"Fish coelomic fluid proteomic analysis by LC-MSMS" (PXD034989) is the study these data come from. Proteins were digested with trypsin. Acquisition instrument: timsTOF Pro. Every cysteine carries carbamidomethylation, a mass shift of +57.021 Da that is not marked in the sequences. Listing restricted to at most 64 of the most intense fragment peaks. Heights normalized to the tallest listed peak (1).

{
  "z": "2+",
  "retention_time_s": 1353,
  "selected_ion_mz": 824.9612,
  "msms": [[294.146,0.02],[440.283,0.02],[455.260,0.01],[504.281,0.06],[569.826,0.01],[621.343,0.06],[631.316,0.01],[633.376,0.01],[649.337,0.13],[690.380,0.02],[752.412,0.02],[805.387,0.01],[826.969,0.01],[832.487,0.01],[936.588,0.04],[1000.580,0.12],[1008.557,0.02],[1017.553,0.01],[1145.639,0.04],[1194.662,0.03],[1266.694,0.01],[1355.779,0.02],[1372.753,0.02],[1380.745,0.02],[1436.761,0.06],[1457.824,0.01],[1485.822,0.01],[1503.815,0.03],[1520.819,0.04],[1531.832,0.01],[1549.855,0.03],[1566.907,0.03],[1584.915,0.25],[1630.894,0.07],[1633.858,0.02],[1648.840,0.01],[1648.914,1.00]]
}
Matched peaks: 294.146 = y2; 440.283 = y4-64; 455.260 = b5; 504.281 = y4; 621.343 = a7; 649.337 = b7; 690.380 = y13^2; 832.487 = y7; 936.588 = y9-64; 1000.580 = y9; 1017.553 = b11; 1145.639 = b12; 1194.662 = y11; 1355.779 = b14; 1436.761 = y14; 1531.832 = y15-18; 1549.855 = y15; 1648.914 = prec
Putative IDs:
- VLGNAGHPASLKPIM(ox)K: 99%
Modified residues: oxidation on M15
Formula: C73H125N21O20S
Mass error: -3.2 ppm
Bond coverage: 9 of 15
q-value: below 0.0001